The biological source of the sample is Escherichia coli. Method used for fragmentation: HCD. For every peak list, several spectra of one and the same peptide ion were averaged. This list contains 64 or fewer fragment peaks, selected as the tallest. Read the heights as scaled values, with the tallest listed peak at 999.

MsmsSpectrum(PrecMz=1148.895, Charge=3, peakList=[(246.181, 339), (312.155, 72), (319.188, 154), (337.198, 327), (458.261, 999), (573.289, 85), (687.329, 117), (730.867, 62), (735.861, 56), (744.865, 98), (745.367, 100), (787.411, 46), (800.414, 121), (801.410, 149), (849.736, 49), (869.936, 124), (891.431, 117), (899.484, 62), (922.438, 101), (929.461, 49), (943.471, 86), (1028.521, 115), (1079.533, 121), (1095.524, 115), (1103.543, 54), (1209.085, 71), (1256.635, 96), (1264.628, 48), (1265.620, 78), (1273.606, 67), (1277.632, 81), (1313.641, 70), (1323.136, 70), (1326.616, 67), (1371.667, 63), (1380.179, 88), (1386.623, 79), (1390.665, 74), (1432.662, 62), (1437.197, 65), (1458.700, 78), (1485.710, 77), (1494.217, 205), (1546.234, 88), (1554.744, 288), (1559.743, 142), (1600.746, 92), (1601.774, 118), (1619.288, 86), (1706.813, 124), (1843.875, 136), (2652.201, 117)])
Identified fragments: y2+ 246.181, y4+ 458.261, y5+ 573.289, y6+ 687.329, y7+ 800.414, y8+ 899.484, y9+ 1028.521, y11+ 1256.635, y12+ 1371.667, y13+ 1458.700, y14+ 1559.743, y15+ 1706.813, y16+ 1843.875, y16++ 922.438, y22++ 1277.632, y27++ 1554.744, y28+++ 1079.533, b3+ 337.198, b8+ 891.431, b11+ 1264.628, b13++ 744.865, b14++ 801.410, b15++ 869.936, b16++ 943.471, b21++ 1209.085, b22++ 1273.606, b23++ 1323.136, b26++ 1494.217, y27-NH3++ 1546.234, b3-H2O+ 319.188, b13-H2O++ 735.861, b26-NH3++ 1485.710, PDV internal 312.155, b13++ 13C 745.367
Peptide: HAKPEEQAPIYSHIHFTSDLDEVLNDPDVK (very strong)
Explained intensity: 78%
Bonds covered: 18 of 29
Order not fixed by the main ion series: H1-A2, P4-A8, P9-Y11, S12-H13, L20-D21, P27-D28, V29-K30